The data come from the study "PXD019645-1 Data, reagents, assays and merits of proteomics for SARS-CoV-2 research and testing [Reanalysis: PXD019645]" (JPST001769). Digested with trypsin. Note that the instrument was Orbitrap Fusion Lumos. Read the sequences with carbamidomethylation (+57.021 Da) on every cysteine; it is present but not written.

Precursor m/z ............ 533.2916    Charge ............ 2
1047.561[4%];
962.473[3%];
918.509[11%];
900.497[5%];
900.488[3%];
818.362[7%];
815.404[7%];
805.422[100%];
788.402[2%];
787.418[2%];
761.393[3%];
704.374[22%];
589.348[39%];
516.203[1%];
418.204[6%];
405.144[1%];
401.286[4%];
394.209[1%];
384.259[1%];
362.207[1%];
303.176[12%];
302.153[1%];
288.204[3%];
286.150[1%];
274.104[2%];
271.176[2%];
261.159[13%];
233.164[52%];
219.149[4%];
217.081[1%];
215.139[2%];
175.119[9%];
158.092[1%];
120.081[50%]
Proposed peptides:
#1 FLTDGMLLR | 99%
Molecular formula: C48H80N12O13S; Calculated monoisotopic mass: 1064.5689 Da; Explained intensity: 86%; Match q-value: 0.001; Precursor neutral mass: 1064.569 Da
Marked peaks: 175.119: y(1) | 288.204: y(2) | 401.286: y(3) | 589.348: y(5) | 704.374: y(6) | 805.422: y(7) | 918.509: y(8) | 261.159: b(2) | 362.207: b(3) | 158.092: y(1)-NH3 | 271.176: y(2)-NH3 | 384.259: y(3)-NH3 | 787.418: y(7)-H2O | 788.402: y(7)-NH3 | 394.209: y(7)-H2O²⁺ | 900.497: y(8)-H2O | 233.164: a(2) | 215.139: int(LT) | 217.081: int(TD) | 274.104: int(TDG) | 302.153: int(GML) | 405.144: int(TDGM) | 120.081: immonium F